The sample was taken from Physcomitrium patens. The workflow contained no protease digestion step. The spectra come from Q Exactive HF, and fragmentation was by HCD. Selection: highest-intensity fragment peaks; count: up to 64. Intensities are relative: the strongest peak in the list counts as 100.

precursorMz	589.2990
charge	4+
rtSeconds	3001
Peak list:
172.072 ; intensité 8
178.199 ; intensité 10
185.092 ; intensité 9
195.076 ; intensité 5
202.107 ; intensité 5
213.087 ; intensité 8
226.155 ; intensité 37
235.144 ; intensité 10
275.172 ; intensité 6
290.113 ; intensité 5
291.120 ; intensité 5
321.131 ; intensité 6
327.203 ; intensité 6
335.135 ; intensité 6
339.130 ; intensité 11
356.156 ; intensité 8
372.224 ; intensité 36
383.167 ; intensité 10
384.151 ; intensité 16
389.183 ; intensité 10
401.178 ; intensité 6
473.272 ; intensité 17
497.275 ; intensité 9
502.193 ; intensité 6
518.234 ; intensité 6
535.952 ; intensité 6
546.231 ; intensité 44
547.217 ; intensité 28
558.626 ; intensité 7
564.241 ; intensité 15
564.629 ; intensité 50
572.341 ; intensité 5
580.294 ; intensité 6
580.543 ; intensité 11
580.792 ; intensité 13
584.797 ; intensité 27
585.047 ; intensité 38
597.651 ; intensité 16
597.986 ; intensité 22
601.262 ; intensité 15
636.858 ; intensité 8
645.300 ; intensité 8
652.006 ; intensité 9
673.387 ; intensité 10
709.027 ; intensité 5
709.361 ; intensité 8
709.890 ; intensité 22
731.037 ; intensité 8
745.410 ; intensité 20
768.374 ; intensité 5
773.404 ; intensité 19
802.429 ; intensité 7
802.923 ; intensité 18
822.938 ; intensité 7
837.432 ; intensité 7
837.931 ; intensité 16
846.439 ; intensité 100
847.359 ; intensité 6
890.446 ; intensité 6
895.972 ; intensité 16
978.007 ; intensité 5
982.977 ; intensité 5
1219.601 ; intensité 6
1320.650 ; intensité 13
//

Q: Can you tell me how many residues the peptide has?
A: Peptide length = 21 residues.

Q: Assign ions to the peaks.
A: y15 2+ 846.439, y15 3+ 564.629, b5-H2O 546.231, prec-NH3 4+ 585.047, internal PK 226.155, y3 372.224, b5-NH3 547.217, prec-H2O 4+ 584.797, y12 2+ 709.890, y16 3+ 13C 597.986, y13 2+ 745.410, y14 2+ 802.923, y4 473.272, y16 3+ 597.651, b4-NH3 384.151, y16 2+ 895.972, y15-NH3 2+ 837.931, b5 564.241, y6 673.387, b4-H2O 383.167, y17 3+ 652.006, y13 3+ 497.275, internal GN 172.072, b2-NH3 213.087, y19 3+ 13C 709.361, b6-H2O 645.300, y7 802.429, y15-H2O 2+ 837.432, internal TPK 327.203, y2 275.172, internal GNY 335.135, b4 401.178, b8-H2O 847.359, y5 572.341, y19 3+ 709.027, b18-H2O 2+ 982.977

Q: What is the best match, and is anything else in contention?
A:
1. QTGNYVSDAFNRAKETVTPKQ: 99%